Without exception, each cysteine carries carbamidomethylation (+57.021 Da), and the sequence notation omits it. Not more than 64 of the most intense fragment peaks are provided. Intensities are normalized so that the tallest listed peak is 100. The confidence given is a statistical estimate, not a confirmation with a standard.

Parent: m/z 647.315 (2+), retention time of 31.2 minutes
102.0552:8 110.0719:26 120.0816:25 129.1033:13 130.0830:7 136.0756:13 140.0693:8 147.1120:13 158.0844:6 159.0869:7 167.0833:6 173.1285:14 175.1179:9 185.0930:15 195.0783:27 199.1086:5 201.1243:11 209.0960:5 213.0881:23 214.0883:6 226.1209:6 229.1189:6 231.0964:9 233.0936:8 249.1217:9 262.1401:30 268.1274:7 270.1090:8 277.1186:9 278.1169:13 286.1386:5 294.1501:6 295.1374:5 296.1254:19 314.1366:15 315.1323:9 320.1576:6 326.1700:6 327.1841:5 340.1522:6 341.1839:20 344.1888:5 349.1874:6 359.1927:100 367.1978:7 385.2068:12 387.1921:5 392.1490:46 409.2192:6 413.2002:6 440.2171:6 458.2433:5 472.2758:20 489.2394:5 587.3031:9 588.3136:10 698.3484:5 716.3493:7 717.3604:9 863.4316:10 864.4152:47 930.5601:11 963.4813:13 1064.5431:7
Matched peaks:
mz,ion
147.1120,y(1) +K
262.1401,y(2) +D
359.1927,y(3) +P
472.2758,y(4) +L
587.3031,y(5) +D
294.1501,y(5)^2+
716.3493,y(6) +E
863.4316,y(7) +F
231.0964,b(2) +ET
129.1033,y(1)-H2O
341.1839,y(3)-H2O
698.3484,y(6)-H2O
213.0881,b(2)-H2O
314.1366,b(3)-H2O
413.2002,b(4)-H2O
102.0552,a(1)
326.1700,internal-DLP
120.0816,Imm-F
Hits:
- ETTVFEDLPDK	99%
PTMs: none | Elemental formula: C57H88N12O22 | Calculated mass: 1292.6136 Da | Share of listed intensity explained: 40% | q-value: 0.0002 | Protein's organism: Oryctolagus cuniculus | Stretches of unproven order: E1-T2, T3-V4

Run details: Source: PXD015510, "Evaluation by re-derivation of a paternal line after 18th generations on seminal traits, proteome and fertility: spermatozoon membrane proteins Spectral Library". The sample derives from Oryctolagus cuniculus cuniculus. The protease used was trypsin. Measured on TripleTOF 5600.